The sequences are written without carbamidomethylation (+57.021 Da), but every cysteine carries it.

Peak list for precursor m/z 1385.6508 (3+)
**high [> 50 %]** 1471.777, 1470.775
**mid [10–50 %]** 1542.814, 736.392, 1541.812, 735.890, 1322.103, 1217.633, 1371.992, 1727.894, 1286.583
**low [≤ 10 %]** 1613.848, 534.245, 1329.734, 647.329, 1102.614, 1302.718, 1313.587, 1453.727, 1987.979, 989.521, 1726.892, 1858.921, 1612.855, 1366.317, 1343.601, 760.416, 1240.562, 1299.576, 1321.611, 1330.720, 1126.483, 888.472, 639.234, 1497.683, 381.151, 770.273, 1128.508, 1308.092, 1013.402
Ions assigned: b(3) (381.151); y(4) (534.245); b(5) (639.234); y(5) (647.329); y(13)++ (735.890); y(13)++ 13C (736.392); y(6) (760.416); b(6) (770.273); y(7) (888.472); y(8) (989.521); b(8) (1013.402); y(9) (1102.614); b(9) (1126.483); y(10) (1217.633); y(13) (1470.775); y(13) 13C (1471.777); y(14) (1541.812); y(14) 13C (1542.814); y(15) (1612.855); y(15) 13C (1613.848); y(16) (1726.892); y(16) 13C (1727.894)
Proposed peptide: NHEEEMKDLR[Deamidated]NVSTGDVNVEMNAAPGVDLTQLLNNMR
Assignment confidence: 35%
Precursor neutral mass: 4153.931 Da

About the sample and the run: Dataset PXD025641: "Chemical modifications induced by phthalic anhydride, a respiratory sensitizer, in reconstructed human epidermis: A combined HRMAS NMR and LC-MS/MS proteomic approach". In terms of species, the sample is from Homo sapiens. The sample was digested using trypsin. Note that the instrument was Q Exactive HF.